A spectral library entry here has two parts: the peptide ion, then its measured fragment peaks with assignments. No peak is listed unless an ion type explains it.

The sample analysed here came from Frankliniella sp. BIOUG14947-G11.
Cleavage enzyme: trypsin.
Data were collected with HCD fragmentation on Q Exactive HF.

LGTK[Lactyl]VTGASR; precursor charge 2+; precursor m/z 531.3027
#1 491.255;100 = y5
#2 590.325;93 = y6
#3 173.129;58 = internal VT-CO
#4 522.296;44 = p-H2O^2+
#5 790.441;39 = y7
#6 465.753;25 = y9-H2O^2+
#7 171.113;22 = b2
#8 302.171;20 = internal TK[Lactyl]
#9 948.510;20 = y9
#10 446.248;19 = y8^2+
#11 175.119;17 = y1
#12 390.210;16 = y4
#13 437.244;16 = y8-H2O^2+
#14 159.077;15 = internal GT
#15 201.123;14 = internal VT
Posterior probability: 0.90

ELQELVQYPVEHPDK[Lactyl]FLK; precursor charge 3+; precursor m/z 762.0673
#1 1281.681;100 = y10
#2 641.344;99 = y10^2+
#3 778.394;77 = y12-NH3^2+
#4 722.876;71 = y11^2+
#5 836.439;68 = y13^2+
#6 215.139;59 = a2
#7 482.223;57 = b4-H2O
#8 353.181;56 = b3-H2O
#9 819.461;55 = y6
#10 258.108;46 = internal QE
#11 228.134;40 = internal VQ
#12 197.128;32 = internal PV
#13 1444.741;31 = y11
#14 371.191;31 = b3
#15 225.123;29 = b2-H2O
#16 956.521;27 = y7
#17 892.981;27 = y14^2+
#18 957.506;27 = y15^2+
#19 786.907;26 = y12^2+
#20 777.900;25 = y12-H2O^2+
#21 243.134;22 = b2
#22 500.235;17 = b4
#23 264.134;16 = internal QY-CO
#24 595.307;16 = b5-H2O
#25 242.149;15 = internal LQ
#26 607.383;15 = y4
#27 129.102;14 = y1-H2O
#28 341.218;14 = internal LVQ
#29 110.071;14 = imm H
#30 147.113;14 = y1
#31 1085.560;14 = y8
#32 391.197;12 = internal VQY
#33 136.076;11 = imm Y
#34 354.165;11 = b3-NH3
#35 185.165;10 = internal LV-CO
#36 470.260;10 = internal QELV
#37 1021.533;9 = y16^2+
#38 326.170;9 = internal PVE
#39 948.495;9 = y15-H2O^2+
#40 240.098;9 = internal QE-H2O
#41 120.081;9 = imm F
#42 292.129;9 = internal QY
#43 260.197;8 = y2
#44 613.318;8 = b5
#45 712.385;6 = b6
#46 230.113;6 = internal QE-CO
#47 213.159;6 = internal LV
#48 407.264;5 = y3
#49 1572.801;5 = y12
#50 130.086;5 = y1-NH3
#51 342.202;5 = internal ELV
#52 714.371;5 = y11-NH3^2+
#53 1184.621;5 = y9
#54 939.492;5 = y7-NH3
#55 267.108;4 = internal EH
#56 169.133;4 = internal PV-CO
#57 543.286;4 = y8^2+
#58 463.229;4 = internal PVEH
Posterior probability: 0.90

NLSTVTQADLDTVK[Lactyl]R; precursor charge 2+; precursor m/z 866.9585
#1 1218.630;100 = y10
#2 228.134;54 = b2
#3 200.139;47 = a2
#4 989.523;43 = y8
#5 918.486;34 = y7
#6 1117.582;31 = y9
#7 1317.702;29 = y11
#8 398.203;25 = b4-H2O
#9 575.350;21 = y4
#10 803.461;20 = y6
#11 1418.739;20 = y12
#12 690.377;19 = y5
#13 1505.777;19 = y13
#14 497.271;16 = b5-H2O
#15 175.119;14 = y1
#16 375.234;13 = y2
#17 1100.559;10 = y9-NH3
#18 297.155;9 = b3-H2O
#19 211.107;6 = b2-NH3
#20 474.302;6 = y3
#21 315.165;6 = b3
#22 230.114;5 = internal TQ
#23 389.202;4 = internal STVT
Posterior probability: 0.90